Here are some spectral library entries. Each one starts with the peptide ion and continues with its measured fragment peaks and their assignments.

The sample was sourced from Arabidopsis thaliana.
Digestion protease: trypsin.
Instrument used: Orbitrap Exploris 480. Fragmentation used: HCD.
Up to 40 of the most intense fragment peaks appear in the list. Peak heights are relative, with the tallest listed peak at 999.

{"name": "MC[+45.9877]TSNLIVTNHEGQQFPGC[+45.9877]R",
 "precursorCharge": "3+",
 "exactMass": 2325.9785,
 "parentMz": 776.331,
 "peakList": [[205.047,669],[208.029,186],[227.103,216],[227.287,773],[227.303,999],[243.110,216],[253.051,520,"a2"],[281.045,333,"b2"],[416.216,193,"int(TSNL)"],[478.192,900,"y4"],[502.284,974],[515.240,488],[571.783,242],[602.757,271,"y10(2+)"],[659.777,217,"y11(2+)"],[710.297,259,"y12(2+)"],[710.797,308,"y12(2+) isotope"],[718.359,343],[753.320,256,"y6"],[759.833,855,"y13(2+)"],[803.375,447],[808.367,244],[816.376,534,"y14(2+)"],[831.443,690],[873.417,192],[930.446,218],[938.400,737,"y8"],[965.457,252],[973.960,378],[1023.988,219,"y18(2+)"],[1029.468,297],[1058.569,394],[1067.442,506,"y9"],[1098.983,222],[1142.550,183],[1204.501,275,"y10"],[1318.534,225,"y11"],[1419.581,621,"y12"],[1420.602,407],[1518.664,389,"y13"]]}
Conf.: 0.99

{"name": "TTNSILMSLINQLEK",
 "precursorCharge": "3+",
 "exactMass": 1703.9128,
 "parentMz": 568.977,
 "peakList": [[120.081,232],[122.010,89],[130.087,267,"y1-NH3"],[136.076,201],[147.113,232,"y1"],[168.015,144],[173.129,212,"int(SI-CO)"],[175.108,128,"a2"],[199.181,111],[201.124,132,"int(SI)"],[202.083,99,"int(NS)"],[203.103,163,"b2"],[226.083,84],[227.287,445],[227.303,605],[243.110,314,"int(NQ)"],[258.146,143,"y2-H2O"],[276.156,129,"y2"],[315.168,96,"int(NSI)"],[332.164,84,"int(LMS)"],[339.167,85],[356.194,299,"int(INQ)"],[386.167,343,"b4-H2O"],[389.240,123,"y3"],[404.178,162,"b4"],[469.279,107,"int(LINQ)"],[481.244,115],[499.251,342,"b5-H2O"],[517.260,137,"b5"],[517.301,164,"y4"],[595.313,88],[612.335,185,"b6-H2O"],[614.317,98,"y5-NH3"],[630.348,194,"b6"],[631.343,955,"y5"],[744.427,999,"y6"],[857.511,307,"y7"],[944.548,577,"y8"],[1057.570,141,"b10-NH3"],[1075.589,204,"y9"]]}
Conf.: 0.99